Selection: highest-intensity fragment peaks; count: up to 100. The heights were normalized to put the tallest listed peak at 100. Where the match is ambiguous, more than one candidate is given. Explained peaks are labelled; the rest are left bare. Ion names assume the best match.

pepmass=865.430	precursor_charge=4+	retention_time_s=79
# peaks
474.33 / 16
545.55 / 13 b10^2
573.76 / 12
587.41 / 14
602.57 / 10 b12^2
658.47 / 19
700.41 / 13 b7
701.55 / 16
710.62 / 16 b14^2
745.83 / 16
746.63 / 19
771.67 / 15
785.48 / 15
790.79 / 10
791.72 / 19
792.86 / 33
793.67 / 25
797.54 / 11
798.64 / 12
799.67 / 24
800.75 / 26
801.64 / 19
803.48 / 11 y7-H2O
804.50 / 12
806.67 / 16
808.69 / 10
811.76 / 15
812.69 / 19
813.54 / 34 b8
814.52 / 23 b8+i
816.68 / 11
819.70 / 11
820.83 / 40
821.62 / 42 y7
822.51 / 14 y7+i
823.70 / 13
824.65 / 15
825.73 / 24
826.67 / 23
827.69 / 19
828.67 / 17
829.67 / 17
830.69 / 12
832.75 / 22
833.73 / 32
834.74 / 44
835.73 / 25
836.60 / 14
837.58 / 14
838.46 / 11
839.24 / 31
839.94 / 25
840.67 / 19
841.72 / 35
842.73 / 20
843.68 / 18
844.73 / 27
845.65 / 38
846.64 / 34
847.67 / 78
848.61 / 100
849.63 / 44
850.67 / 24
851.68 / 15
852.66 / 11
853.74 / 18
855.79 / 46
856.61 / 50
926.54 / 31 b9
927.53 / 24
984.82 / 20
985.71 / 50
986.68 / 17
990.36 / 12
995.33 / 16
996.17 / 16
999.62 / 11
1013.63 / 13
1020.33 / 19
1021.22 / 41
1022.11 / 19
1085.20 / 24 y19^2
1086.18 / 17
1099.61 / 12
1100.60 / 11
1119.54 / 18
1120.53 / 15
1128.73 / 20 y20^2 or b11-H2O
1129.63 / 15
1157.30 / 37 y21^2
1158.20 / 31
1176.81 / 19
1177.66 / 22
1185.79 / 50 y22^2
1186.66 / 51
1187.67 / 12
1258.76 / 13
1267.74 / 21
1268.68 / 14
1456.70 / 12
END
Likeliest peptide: AANKFPAIIYGGSEAP[Oxidation]IAIELDHDQVMNMQAK
Confidence: unlikely
Competing matches: AANKFPAIIYGGSEAPIAIELDHDQVM[Oxidation]NMQAK [unlikely]; AANKFPAIIYGGSEAPIAIELDHDQVMNM[Oxidation]QAK [unlikely]; AANKFPAIIYGGSEAPIAIELDH[Oxidation]DQVMNMQAK [unlikely]
Observed mass: 3457.691 Da

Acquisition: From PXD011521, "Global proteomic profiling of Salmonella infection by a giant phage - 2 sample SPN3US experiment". The protease here was trypsin. Instrument | LTQ Orbitrap Velos. MS2 resolution: low (0.5 m/z tolerance).